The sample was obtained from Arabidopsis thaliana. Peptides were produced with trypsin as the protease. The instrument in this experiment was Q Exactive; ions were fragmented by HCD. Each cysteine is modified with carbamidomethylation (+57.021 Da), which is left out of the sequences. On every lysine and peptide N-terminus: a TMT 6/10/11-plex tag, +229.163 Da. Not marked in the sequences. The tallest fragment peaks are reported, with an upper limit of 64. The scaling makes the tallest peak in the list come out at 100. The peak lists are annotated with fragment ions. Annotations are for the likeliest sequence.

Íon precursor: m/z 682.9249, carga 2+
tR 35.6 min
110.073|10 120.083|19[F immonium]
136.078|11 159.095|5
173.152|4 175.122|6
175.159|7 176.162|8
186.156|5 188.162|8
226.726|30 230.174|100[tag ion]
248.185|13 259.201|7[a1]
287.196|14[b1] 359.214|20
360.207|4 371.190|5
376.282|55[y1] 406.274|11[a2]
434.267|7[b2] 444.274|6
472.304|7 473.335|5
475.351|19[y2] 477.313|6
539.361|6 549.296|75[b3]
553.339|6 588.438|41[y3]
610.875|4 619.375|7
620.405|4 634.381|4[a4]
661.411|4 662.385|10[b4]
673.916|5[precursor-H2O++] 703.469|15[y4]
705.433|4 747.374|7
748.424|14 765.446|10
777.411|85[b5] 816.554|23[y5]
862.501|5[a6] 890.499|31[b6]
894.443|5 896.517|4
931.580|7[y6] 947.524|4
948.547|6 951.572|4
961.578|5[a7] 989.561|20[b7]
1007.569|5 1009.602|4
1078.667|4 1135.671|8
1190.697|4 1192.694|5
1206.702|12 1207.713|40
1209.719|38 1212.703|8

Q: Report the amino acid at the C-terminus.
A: That is lysine (K).

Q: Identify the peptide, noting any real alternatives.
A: GFDIDLVK
Confidence in the match: confident, 99%

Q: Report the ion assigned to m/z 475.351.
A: m/z 475.351 = y2; the last 2 residues (VK), charge 1+.

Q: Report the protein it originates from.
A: Imidazole glycerol phosphate synthase hisHF, chloroplastic (HISN4, Q9SZ30), residues 522 to 529 (not unique: other genes encoding it, 2).

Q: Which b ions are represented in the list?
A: b1, b2, b3, b4, b5, b6 and b7.

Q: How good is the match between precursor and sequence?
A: The m/z should be 682.9131 in theory, so the error is +17.2 ppm.